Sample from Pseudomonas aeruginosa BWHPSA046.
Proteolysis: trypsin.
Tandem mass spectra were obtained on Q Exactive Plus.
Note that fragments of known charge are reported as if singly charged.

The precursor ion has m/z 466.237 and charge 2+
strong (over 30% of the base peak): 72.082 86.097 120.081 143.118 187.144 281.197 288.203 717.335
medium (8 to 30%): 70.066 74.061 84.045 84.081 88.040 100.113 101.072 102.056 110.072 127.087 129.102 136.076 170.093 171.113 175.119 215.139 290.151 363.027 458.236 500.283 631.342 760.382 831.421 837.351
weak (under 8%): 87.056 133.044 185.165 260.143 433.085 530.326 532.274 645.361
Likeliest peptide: TLGC[+57.0215]PDIR (confidence 0.99)
Formula: C38H66N12O13S
Monoisotopic mass: 930.4593 Da
Bonds covered: 4 of 7
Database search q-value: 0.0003
Protein: Aspartate carbamoyltransferase catalytic subunit (pyrB, Q59653)
Location: 194-201
Organism: Pseudomonas aeruginosa
Observed mass: 930.459 Da
Peak identities: {"y1": 175.119, "y2": 288.203, "y4": 500.283, "y6": 717.335, "b2": 215.139, "a1": 74.061, "a2": 187.144, "immonium P": 70.066, "immonium L/I": 86.097, "immonium D": 88.040, "immonium C(cam)": 133.044}